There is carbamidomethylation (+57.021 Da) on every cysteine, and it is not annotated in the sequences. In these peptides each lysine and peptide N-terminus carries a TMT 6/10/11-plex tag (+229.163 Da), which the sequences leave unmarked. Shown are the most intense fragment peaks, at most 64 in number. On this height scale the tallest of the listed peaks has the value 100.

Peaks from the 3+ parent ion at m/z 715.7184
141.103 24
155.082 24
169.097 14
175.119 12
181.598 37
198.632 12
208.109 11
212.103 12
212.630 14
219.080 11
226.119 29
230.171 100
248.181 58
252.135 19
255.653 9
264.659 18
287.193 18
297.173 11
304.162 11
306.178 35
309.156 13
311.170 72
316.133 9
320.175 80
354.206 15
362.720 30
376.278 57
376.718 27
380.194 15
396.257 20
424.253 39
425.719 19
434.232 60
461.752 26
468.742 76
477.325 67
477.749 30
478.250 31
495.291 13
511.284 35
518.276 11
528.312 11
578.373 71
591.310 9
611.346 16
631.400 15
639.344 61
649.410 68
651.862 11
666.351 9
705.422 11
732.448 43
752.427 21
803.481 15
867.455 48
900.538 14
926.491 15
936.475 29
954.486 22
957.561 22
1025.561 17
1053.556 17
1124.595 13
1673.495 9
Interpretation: GHSQIDSVAGPAM(ox)ATTK, 99%
PTMs: oxidation on M13
Calculated mass: 2144.1301 Da
Precursor error: +1.5 ppm
Fragment matches: {"141.103": "internal-PA-CO", "155.082": "internal-GP", "169.097": "internal-PA", "212.630": "b2++", "219.080": "internal-AM(ox)", "226.119": "internal-AGP", "230.171": "cleaved tag", "287.193": "b1", "311.170": "b4-H2O++", "316.133": "internal-PAM(ox)", "320.175": "b4++", "376.278": "y1", "376.718": "b5++", "396.257": "a2", "424.253": "b2", "425.719": "b6-NH3++", "434.232": "b6++", "468.742": "b7-H2O++", "477.325": "y2", "477.749": "b7++", "478.250": "b7++ M+1", "511.284": "b3", "518.276": "b8-H2O++", "578.373": "y3", "591.310": "b10++", "611.346": "a4", "631.400": "y4-H2O", "639.344": "b4", "649.410": "y4", "666.351": "b12-H2O++", "732.448": "y5-CH4SO", "752.427": "b5", "803.481": "y6-CH4SO", "867.455": "b6", "900.538": "y7-CH4SO", "926.491": "a7", "936.475": "b7-H2O", "954.486": "b7", "957.561": "y8-CH4SO", "1025.561": "a8", "1053.556": "b8", "1124.595": "b9"}

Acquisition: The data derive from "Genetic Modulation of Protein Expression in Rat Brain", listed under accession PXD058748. The material is from Rattus norvegicus. Conditions of this sample: material: whole brain. The peptides result from digestion with trypsin. Fragmentation: HCD; instrument: Orbitrap Fusion.